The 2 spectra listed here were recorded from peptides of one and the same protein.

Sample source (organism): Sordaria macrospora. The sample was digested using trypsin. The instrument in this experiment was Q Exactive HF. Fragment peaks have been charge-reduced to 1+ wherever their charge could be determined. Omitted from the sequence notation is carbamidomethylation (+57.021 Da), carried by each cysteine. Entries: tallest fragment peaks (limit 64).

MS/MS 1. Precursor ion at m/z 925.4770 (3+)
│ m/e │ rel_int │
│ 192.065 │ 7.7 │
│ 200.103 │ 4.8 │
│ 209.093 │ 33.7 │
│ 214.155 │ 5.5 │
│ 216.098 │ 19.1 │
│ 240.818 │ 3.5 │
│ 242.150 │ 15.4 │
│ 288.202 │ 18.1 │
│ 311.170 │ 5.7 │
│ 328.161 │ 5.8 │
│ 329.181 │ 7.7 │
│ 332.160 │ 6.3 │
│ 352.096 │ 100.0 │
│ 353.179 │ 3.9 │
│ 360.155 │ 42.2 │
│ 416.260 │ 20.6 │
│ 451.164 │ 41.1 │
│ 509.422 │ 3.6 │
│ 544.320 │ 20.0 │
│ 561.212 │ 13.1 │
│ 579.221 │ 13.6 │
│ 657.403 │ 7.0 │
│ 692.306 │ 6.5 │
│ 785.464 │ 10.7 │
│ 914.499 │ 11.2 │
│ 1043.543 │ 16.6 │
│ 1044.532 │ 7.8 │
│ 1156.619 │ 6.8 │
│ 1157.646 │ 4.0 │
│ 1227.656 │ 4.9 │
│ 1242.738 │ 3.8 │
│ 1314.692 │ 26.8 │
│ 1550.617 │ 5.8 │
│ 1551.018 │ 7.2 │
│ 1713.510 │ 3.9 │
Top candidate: (+27.99)-YCVQLSQIQAQISALEEQLQQIR
Estimated probability: 90%
Marked peaks:
- b(1), 192.07
- int. QA, 200.10
- int. QL-28, 214.16
- int. SQ, 216.10
- int. QL, 242.15
- y(2), 288.20
- int. QLS-18, 311.17
- int. QAQ, 328.16
- int. QLS, 329.18
- b(2), 352.10
- y(3), 416.26
- b(3), 451.16
- y(4), 544.32
- b(4)-18, 561.21
- b(4), 579.22
- y(5), 657.40
- b(5), 692.31
- y(6), 785.46
- y(7), 914.50
- y(8), 1043.54
- y(9), 1156.62
- y(10), 1227.66
- y(11), 1314.69

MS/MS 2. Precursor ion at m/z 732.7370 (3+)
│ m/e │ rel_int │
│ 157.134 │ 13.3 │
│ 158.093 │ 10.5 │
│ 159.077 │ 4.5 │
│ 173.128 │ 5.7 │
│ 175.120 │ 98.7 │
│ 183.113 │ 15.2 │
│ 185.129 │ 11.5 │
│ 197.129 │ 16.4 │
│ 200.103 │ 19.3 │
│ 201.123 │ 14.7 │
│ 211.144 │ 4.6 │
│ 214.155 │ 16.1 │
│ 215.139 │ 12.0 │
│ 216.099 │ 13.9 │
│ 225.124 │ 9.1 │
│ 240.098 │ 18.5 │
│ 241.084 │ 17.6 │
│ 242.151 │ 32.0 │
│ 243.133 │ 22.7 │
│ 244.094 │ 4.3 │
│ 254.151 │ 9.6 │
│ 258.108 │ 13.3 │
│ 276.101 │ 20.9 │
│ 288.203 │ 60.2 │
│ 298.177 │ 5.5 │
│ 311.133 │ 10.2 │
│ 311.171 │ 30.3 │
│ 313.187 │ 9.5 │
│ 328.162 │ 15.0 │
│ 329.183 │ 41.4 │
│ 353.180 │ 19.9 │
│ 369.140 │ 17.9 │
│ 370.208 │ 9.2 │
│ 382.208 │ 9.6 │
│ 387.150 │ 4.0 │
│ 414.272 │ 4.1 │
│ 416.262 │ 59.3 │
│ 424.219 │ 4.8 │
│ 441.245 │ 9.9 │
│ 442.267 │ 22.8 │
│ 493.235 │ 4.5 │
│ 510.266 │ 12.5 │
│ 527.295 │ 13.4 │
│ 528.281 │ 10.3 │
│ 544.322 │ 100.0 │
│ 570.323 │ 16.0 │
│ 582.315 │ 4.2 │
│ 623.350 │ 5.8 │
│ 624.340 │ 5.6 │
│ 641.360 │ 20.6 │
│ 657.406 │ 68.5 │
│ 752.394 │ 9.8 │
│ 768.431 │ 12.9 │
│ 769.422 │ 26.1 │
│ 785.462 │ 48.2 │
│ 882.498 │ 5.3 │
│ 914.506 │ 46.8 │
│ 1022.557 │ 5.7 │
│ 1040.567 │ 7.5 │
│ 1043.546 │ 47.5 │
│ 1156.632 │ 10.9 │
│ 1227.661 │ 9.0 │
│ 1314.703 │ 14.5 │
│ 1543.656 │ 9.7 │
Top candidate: LSQIQAQISALEEQLQQIR
Estimated probability: 99%
Marked peaks:
- int. AL-28, 157.13
- y(1)-17, 158.09
- int. SA, 159.08
- a(2), 173.13
- y(1), 175.12
- b(2)-18, 183.11
- int. AL, 185.13
- int. QA, 200.10
- b(2), 201.12
- int. QI-28, 214.16
- int. LE-28, 215.14
- int. SQ, 216.10
- int. LE-18, 225.12
- int. EQ-18, 240.10
- int. QI, 242.15
- int. LE, 243.13
- int. EQ, 258.11
- y(2), 288.20
- b(3)-18, 311.17
- int. IQA, 313.19
- int. QAQ, 328.16
- b(3), 329.18
- int. EEQ-18, 369.14
- int. QIQ, 370.21
- int. EEQ, 387.15
- a(4), 414.27
- y(3), 416.26
- int. QIQA, 441.25
- b(4), 442.27
- y(4)-17, 527.30
- y(4), 544.32
- b(5), 570.32
- b(6)-18, 623.35
- b(6)-17, 624.34
- b(6), 641.36
- y(5), 657.41
- b(7)-17, 752.39
- y(6)-17, 768.43
- b(7), 769.42
- y(6), 785.46
- b(8), 882.50
- y(7), 914.51
- b(10)-18, 1022.56
- b(10), 1040.57
- y(8), 1043.55
- y(9), 1156.63
- y(10), 1227.66
- y(11), 1314.70

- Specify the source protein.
  Keratin, type I cytoskeletal 10 (KRT10, P13645, Homo sapiens).

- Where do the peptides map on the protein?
  YCVQLSQIQAQISALEEQLQQIR (400-422), LSQIQAQISALEEQLQQIR (404-422).

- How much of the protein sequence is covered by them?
  Covered: 23 of 584 residues = 4%.